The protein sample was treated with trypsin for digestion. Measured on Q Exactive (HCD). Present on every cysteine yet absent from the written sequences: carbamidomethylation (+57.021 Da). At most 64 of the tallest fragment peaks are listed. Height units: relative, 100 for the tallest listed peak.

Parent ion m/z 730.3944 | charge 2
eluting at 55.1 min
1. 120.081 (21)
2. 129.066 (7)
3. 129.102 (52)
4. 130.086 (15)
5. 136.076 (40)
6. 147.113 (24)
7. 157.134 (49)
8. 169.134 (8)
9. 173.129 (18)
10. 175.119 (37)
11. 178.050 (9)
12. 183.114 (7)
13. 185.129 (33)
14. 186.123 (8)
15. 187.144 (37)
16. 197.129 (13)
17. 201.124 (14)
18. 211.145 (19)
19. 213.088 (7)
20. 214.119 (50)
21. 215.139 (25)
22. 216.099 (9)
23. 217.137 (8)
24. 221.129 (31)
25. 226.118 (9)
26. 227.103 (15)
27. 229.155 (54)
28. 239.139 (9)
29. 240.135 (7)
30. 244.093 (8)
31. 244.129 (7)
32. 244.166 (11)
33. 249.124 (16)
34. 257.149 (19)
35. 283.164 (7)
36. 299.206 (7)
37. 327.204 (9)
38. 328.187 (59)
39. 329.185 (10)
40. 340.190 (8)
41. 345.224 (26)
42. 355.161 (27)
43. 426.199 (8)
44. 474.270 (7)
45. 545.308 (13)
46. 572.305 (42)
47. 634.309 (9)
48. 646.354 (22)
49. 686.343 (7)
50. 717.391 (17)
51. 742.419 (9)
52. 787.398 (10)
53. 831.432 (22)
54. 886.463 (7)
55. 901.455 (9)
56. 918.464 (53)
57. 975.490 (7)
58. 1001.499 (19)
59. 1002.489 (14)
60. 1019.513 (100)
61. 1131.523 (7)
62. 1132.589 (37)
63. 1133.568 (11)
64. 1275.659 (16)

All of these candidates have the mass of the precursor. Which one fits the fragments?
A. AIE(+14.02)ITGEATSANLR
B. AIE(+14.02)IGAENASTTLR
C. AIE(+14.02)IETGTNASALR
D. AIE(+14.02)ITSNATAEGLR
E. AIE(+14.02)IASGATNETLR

AIE(+14.02)ITSNATAEGLR, option D.

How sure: probable, 90%
Explained peaks: 1019.51 [y10] | 328.19 [b3] | 229.16 [internal IE(+14.02)-CO] | 918.46 [y9] | 157.13 [a2] | 175.12 [y1] | 1132.59 [y11] | 187.14 [internal IT-CO] | 185.13 [b2] | 345.22 [y3] | 215.14 [internal IT] | 831.43 [y8] | 646.35 [y6] | 1001.50 [y10-H2O] | 257.15 [internal IE(+14.02)] | 717.39 [y7] | 1275.66 [y12] | 1002.49 [y10-NH3] | 197.13 [internal IT-H2O] | 545.31 [y5] | 239.14 [internal IE(+14.02)-H2O] | 226.12 [internal ATA-H2O] | 244.13 [internal ATA] | 474.27 [y4]